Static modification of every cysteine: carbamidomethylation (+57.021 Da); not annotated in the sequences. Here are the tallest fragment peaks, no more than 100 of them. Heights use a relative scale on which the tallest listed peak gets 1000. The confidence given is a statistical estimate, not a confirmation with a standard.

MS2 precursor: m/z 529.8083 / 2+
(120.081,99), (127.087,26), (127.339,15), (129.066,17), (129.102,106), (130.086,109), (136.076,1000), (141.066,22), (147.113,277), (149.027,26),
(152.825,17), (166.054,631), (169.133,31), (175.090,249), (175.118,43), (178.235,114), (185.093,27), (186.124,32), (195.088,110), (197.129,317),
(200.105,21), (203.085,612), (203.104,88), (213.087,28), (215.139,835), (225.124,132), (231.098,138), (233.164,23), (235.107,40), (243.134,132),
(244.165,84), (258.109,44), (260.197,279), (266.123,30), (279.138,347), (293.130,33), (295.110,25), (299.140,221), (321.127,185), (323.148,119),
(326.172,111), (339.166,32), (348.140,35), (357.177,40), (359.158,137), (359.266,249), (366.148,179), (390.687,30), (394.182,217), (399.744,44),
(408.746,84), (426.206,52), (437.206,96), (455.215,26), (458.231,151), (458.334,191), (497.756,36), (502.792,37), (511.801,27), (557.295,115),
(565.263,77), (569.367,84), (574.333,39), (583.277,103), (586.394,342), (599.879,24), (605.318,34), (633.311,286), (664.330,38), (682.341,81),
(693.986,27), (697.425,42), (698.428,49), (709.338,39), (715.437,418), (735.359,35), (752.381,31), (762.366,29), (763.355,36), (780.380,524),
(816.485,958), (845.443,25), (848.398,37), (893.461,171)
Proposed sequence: ELTEQVVLK [near certain, 99%]
Calculated mass: 1057.6019 Da; Matched intensity: 40%; Bond coverage: 7 of 8; Stretches of unproven order: E1-L2
Fragment matches:
m/z 147.113: y1 +K
m/z 260.197: y2 +L
m/z 359.266: y3 +V
m/z 458.334: y4 +V
m/z 586.394: y5 +Q
m/z 715.437: y6 +E
m/z 816.485: y7 +T
m/z 408.746: y7^2+
m/z 243.134: b2 +EL
m/z 129.102: y1-H2O
m/z 130.086: y1-NH3
m/z 569.367: y5-NH3
m/z 697.425: y6-H2O
m/z 399.744: y7-H2O^2+
m/z 225.124: b2-H2O
m/z 326.172: b3-H2O
m/z 455.215: b4-H2O
m/z 583.277: b5-H2O
m/z 682.341: b6-H2O
m/z 215.139: a2
m/z 339.166: internal EQV-H2O
m/z 357.177: internal EQV
m/z 359.158: internal TEQ

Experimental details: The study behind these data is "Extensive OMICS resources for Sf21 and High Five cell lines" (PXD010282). The study's record names Spodoptera frugiperda and Trichoplusia ni. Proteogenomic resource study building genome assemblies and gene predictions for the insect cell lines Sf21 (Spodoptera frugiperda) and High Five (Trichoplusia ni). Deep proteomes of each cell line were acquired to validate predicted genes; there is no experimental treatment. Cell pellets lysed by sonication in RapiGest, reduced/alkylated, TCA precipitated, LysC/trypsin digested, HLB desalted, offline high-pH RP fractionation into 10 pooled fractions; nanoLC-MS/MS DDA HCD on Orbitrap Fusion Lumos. Recorded for this sample: strain: High Five; material: cells; extract: tryptic peptides, high pH reversed-phase prefractionated; method: MaxQuant Andromeda peak list, HCD FTMS. Proteins were digested with trypsin. These are deconvoluted peaks, so an ion of higher charge, the precursor included, can appear at its 1+ m/z.